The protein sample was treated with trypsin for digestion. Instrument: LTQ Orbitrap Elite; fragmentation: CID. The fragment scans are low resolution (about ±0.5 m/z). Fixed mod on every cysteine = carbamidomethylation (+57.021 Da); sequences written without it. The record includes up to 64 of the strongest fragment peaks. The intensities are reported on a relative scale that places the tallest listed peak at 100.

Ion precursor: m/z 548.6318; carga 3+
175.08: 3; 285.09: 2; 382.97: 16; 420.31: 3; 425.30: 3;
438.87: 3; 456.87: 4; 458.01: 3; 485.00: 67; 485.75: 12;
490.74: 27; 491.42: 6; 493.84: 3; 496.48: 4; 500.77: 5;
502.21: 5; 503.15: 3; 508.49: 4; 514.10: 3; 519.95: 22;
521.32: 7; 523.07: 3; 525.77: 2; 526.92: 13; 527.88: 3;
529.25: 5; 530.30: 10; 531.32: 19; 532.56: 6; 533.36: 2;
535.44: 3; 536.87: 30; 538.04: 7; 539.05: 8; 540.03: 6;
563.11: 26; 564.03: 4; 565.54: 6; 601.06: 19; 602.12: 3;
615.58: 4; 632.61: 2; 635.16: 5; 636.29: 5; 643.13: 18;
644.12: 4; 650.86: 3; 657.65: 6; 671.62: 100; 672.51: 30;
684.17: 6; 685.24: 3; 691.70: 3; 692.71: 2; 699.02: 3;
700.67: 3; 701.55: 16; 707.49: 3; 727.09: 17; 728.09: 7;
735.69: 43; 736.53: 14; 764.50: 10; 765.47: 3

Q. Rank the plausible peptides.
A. SSQGCPIAKWVVRR
Confidence in the match: confident, 99%
Runners-up: none in contention

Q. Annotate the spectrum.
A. 563.11 = y9++ | 643.13 = y10++ | 671.62 = y11++ | 490.74 = y12+++ or b13+++ | 519.95 = y13+++ or b5+ | 735.69 = y12++ or b13++